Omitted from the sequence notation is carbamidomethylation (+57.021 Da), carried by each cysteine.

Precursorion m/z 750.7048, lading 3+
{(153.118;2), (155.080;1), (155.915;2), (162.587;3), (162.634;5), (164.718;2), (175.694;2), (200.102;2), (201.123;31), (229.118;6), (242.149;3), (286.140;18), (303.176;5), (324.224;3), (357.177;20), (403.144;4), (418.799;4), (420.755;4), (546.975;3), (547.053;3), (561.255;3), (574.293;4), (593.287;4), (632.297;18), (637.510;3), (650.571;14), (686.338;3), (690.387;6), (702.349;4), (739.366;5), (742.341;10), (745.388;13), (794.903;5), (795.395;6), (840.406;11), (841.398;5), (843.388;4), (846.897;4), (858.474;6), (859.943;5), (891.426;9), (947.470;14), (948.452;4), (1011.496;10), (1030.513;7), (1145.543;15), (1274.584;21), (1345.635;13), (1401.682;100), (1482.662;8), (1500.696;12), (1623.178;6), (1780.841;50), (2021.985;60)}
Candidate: DLGAIAQVHAEN(deam)GDIIAEEQR, 99%
Monoisotopic mass: 2249.0924 Da | Bonds covered: 14 of 20 | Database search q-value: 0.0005 | From protein: Dihydropyrimidinase-related protein 2 (LOC113109711, A0A6P6Q720) | Residues: 261-281 | Neutral mass: 2249.093 Da | Order not fixed by the main ion series: D1-L2, A6-V8, G13-D14, Q20-R21
Assignments: y2 = 303.176; y4 = 561.255; y5 = 632.297; y6 = 745.388; y7 = 858.474; y9 = 1030.513; y10 = 1145.543; y11 = 1274.584; y12 = 1345.635; y13 = 1482.662; y16 = 1780.841; y17²⁺ = 947.470; y19 = 2021.985; y19²⁺ = 1011.496; b2 = 229.118; b3 = 286.140; b4 = 357.177; y15-NH3²⁺ = 846.897; a2 = 201.123; int(AQ) = 200.102; int(LGA) = 242.149

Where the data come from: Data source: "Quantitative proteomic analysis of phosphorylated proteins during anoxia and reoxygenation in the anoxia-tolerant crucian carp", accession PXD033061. The origin of the sample is Carassius carassius. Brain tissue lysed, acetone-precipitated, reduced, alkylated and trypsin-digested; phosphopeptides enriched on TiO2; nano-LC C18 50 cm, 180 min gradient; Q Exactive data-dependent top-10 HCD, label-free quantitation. The sample: material: brain; extract: phosphopeptides (TiO2 enrichment). Digested with trypsin. Data were collected on Q Exactive.